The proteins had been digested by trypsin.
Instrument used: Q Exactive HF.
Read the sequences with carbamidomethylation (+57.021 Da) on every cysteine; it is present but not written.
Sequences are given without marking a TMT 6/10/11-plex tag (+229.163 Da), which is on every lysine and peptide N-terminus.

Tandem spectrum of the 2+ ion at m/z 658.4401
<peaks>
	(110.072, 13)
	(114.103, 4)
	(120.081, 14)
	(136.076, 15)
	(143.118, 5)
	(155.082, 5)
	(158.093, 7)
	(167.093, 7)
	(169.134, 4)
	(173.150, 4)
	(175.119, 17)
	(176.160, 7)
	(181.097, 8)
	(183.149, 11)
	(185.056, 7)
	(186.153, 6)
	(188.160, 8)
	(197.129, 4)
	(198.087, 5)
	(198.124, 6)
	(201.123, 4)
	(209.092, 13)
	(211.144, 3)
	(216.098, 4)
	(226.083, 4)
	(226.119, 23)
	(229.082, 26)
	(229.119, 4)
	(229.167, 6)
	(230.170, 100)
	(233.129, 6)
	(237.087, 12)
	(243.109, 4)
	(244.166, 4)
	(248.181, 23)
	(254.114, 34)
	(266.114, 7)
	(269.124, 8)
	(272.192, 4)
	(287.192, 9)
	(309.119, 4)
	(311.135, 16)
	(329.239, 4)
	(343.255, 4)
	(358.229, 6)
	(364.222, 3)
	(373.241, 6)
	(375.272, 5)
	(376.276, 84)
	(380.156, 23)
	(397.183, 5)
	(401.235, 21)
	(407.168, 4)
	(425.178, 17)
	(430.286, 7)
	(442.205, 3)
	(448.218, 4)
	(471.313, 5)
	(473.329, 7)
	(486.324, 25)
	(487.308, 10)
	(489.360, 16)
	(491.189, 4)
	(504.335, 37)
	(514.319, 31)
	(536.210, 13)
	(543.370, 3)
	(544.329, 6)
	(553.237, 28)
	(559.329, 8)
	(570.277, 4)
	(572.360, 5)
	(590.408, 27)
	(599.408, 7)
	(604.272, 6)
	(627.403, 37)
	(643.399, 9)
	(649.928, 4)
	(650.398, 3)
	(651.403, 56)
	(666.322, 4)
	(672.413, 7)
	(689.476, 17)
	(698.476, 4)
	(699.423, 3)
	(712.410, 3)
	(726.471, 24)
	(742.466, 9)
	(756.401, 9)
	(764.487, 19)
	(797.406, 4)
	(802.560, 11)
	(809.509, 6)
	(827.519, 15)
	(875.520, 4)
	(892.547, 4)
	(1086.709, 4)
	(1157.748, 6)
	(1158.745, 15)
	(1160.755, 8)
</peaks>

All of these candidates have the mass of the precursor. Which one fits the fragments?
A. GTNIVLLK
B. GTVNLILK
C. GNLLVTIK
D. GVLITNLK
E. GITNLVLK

Answer: C
Ion matches (b and y): 4 for A, 5 for B, 11 for C, 4 for D and 4 for E.

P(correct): 99%
What each peak is: intact tag (230.170), y1 (376.276), b4 (627.403), b3 (514.319), y3 (590.408), a3 (486.324), b5 (726.471), b2 (401.235), y4 (689.476), y2 (489.360), b6 (827.519), y5 (802.560), b1 (287.192), a4 (599.408), b6-H2O (809.509), a2 (373.241), parent-NH3 2+ (649.928), a5 (698.476)